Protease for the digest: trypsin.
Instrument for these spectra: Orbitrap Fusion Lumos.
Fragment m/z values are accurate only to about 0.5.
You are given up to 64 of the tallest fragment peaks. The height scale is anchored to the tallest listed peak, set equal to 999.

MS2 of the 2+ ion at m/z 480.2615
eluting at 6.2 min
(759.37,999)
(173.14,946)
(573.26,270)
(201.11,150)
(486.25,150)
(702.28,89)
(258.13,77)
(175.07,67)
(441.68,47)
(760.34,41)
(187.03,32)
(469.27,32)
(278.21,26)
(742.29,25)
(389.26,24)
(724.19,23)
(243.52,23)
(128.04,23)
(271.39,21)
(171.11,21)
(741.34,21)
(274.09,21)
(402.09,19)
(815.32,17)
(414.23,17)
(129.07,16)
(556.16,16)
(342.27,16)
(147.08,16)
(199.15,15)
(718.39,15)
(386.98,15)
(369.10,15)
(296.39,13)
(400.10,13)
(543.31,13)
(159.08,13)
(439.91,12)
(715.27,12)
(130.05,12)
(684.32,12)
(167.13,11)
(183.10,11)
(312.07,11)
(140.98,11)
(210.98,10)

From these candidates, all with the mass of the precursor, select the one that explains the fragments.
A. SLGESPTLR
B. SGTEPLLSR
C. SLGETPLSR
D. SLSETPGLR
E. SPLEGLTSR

Select A (SLGESPTLR).

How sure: firm, 99%
Assignments: 175.07 -> y1 +R, 389.26 -> y3 +TL, 486.25 -> y4 +P, 573.26 -> y5 +S, 702.28 -> y6 +E, 759.37 -> y7 +G, 201.11 -> b2 +SL, 258.13 -> b3 +G, 469.27 -> y4-NH3, 278.21 -> y5-H2O++, 741.34 -> y7-H2O, 742.29 -> y7-NH3, 173.14 -> a2, 760.34 -> y7 isotope